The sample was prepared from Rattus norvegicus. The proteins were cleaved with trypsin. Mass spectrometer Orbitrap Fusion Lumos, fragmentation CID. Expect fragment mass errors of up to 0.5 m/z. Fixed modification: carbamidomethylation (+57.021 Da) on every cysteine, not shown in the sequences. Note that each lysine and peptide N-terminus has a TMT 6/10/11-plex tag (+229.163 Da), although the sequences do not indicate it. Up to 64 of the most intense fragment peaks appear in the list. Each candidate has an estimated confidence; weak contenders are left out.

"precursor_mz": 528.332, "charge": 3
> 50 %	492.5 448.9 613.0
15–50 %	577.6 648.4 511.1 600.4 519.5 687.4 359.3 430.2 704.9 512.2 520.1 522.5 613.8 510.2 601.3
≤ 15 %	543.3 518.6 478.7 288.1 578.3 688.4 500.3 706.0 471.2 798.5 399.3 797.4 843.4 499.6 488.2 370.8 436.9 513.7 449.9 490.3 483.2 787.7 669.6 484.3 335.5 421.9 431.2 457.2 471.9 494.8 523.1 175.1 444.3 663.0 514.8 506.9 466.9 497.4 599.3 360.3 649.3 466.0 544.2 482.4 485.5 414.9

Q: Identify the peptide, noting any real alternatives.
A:
1) VAVIGAGVSGLAAIR (confidence 90%)
2) VAIVGAGVSGLAAIR (confidence 5%)
Different peptides fit this precursor.

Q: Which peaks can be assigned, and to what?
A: 175.1 y1, 288.1 y2, 359.3 y3, 430.2 y4, 543.3 y5, 600.4 y6, 687.4 y7, 843.4 y9, 797.4 b7, 399.3 b7^2, 448.9 b8^2, 492.5 b9^2, 577.6 b11^2, 613.0 b12^2, 648.4 b13^2, 704.9 b14^2, 522.5 precursor-18^3, 360.3 y3 isotope, 431.2 y4 isotope, 544.2 y5 isotope, 601.3 y6 isotope, 688.4 y7 isotope